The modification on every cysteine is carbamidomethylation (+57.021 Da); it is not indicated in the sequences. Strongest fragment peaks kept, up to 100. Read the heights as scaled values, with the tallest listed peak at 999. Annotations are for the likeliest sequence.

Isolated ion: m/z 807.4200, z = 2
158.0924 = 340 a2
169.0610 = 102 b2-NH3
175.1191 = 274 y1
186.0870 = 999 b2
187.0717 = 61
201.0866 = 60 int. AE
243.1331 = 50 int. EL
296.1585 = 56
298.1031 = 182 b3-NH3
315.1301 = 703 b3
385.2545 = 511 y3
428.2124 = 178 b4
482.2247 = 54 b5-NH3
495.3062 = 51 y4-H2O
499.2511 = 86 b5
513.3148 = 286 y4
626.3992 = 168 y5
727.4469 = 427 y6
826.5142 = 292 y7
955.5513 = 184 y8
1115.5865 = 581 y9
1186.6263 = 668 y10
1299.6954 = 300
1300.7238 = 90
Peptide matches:
- NAELACEVTLQPLR (confidence 0.99)
Mods: only the fixed ones | Calculated mass: 1612.8243 Da | Share of listed intensity explained: 92% | Bonds covered: 11 of 13 | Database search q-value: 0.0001 | Organism: Escherichia coli | Stretches of unproven order: N1-A2, P12-L13

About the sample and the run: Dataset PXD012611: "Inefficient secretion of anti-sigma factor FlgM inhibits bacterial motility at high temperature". The analysed material came from Escherichia coli. Sample details: run type: fraction series; material: cells; pool: peptides of all growth temperatures (37°C and 42°C); extract: high pH reversed-phase peptide fraction. Peptides were produced with trypsin as the protease. Mass spectrometer: Q Exactive.